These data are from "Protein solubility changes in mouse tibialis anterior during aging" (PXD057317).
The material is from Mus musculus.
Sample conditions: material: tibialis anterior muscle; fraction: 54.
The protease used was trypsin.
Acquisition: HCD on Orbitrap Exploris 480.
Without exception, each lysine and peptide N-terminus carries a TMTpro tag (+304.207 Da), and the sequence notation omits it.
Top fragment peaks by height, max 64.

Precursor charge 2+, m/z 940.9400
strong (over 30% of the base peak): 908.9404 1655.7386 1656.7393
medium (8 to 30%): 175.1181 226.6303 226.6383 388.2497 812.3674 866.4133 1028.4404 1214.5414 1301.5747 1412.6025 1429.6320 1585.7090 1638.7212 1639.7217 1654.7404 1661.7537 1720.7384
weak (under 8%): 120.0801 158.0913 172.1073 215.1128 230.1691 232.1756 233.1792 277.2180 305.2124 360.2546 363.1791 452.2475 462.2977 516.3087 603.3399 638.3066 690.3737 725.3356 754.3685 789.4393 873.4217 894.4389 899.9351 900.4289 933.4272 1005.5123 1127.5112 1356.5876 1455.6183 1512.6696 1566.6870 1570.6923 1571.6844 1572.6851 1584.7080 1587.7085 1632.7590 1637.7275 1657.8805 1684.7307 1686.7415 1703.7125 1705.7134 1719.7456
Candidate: M[Oxidation]QSSVSESSFQMGR
Reliability: 0.99
Formula: C70[13C]7H126N20[15N]2O28S2
Calculated mass: 1879.8729 Da
Matched intensity: 40%
Cleavages seen: 10 of 13
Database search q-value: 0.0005
Neutral mass: 1879.865 Da
Explained peaks: imm F (120.0801), y(1)-NH3 (158.0913), y(1) (175.1181), y(2)-NH3 (215.1128), whole tag (305.2124), y(3) (363.1791), b(1) (452.2475), b(2)-CH4SO (516.3087), b(3)-CH4SO (603.3399), y(5) (638.3066), b(4)-CH4SO (690.3737), y(6) (725.3356), b(4) (754.3685), b(5)-CH4SO (789.4393), y(7) (812.3674), prec-CH4SO 2+ (908.9404), b(7)-CH4SO (1005.5123), y(9) (1028.4404), y(10) (1127.5112), y(11) (1214.5414), y(12) (1301.5747), y(13)-NH3 (1412.6025), y(13) (1429.6320)